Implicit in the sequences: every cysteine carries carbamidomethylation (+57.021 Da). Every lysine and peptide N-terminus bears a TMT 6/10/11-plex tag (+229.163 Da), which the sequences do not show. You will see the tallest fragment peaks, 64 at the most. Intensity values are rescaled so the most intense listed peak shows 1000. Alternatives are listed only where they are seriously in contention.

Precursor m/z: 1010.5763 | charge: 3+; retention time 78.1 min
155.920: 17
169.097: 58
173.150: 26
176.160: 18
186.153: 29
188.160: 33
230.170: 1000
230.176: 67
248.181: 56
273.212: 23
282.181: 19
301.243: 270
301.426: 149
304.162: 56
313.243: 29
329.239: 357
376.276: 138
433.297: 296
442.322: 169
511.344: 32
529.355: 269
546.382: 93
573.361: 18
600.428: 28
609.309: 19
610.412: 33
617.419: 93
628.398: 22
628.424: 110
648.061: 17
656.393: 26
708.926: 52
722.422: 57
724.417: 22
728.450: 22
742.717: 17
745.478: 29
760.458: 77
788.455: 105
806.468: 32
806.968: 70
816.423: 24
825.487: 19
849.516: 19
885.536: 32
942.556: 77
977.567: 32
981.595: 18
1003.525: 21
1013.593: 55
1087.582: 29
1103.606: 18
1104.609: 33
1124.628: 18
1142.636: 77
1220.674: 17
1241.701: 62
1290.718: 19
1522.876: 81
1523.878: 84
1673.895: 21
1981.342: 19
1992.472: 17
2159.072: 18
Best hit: VLSVCPSNKPAIVEAGGM(ox)QALGK
Estimated probability: 99%
PTMs: oxidation on M18
Molecular formula: C124[13C]12H232N31[15N]3O38S2
Share of listed intensity explained: 78%
Bond coverage: 12 of 22
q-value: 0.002
Protein: Junction plakoglobin (Jup, Q02257)
Location: 337-359
Peaks accounted for:
169.097	internal PA
230.170	intact tag
282.181	internal PAI
301.243	a1
329.239	b1
376.276	y1
433.297	y2
442.322	b2
511.344	b3-H2O
529.355	b3
546.382	y3
600.428	a4
610.412	b4-H2O
617.419	y4
628.424	b4
656.393	internal PSNK
722.422	b9^2
728.450	y5-NH3
745.478	y5
760.458	a5
788.455	b5
806.468	b11^2
885.536	y7-CH4SO
942.556	y8-CH4SO
1013.593	y9-CH4SO
1142.636	y10-CH4SO
1241.701	y11-CH4SO
1522.876	b10-H2O
1523.878	b10-NH3

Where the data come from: Sample origin: Mus musculus. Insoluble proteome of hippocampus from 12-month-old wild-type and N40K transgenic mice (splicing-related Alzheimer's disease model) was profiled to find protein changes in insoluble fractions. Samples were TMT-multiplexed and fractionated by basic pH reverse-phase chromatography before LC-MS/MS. Conditions of this sample: run type: fraction series; material: hippocampus; time: 12 months of age; extract: RIPA-insoluble fraction (8 M urea, 2% SDS); tmt mix: wild type and N40K transgenic; fraction: 32. enzyme=trypsin. Fragmentation was carried out by HCD, with Q Exactive HF as the instrument.